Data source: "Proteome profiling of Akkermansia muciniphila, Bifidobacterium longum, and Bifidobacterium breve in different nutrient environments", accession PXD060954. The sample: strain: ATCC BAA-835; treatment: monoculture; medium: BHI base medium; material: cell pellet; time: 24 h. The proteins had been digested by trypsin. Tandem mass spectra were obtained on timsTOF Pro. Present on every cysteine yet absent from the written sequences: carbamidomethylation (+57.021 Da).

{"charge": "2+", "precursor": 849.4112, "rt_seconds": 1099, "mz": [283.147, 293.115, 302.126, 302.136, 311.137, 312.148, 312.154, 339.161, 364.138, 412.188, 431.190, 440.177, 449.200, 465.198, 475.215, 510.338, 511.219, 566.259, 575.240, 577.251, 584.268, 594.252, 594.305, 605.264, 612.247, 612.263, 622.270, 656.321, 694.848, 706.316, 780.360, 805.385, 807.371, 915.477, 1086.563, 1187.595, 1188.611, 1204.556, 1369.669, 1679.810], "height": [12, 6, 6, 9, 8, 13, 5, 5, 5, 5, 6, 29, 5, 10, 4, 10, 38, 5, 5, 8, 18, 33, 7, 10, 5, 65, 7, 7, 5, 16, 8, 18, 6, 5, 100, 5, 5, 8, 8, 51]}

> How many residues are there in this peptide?
It contains 15 residues.

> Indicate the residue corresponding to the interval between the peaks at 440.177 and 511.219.
The difference is 71.042, which corresponds to alanine (A), residue mass 71.037.

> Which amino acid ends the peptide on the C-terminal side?
Lysine, symbol K.

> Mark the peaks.
283.147 a_2, 311.137 b_2, 412.188 a_3, 440.177 b_3, 465.198 internal YEAT, 511.219 b_4, 584.268 a_5, 594.252 b_5-H2O, 594.305 y_11^2+, 612.263 b_5, 706.316 y_6, 780.360 b_7, 805.385 y_7, 1086.563 y_10, 1187.595 y_11, 1369.669 y_13-H2O

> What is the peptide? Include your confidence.
FYEATPAIVQNAMDK
Match confidence: 99%
Other contenders: none in contention

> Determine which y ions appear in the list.
y6, y7, y10 and y11.

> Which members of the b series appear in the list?
b2, b3, b4, b5 and b7.

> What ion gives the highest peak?
Peak at m/z 1086.563, assigned y_10: the last 10 residues (PAIVQNAMDK), charge 1+.

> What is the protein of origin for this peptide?
Pyruvate flavodoxin/ferredoxin oxidoreductase domain protein (Amuc_0799, B2UQ98), residues 239 to 253.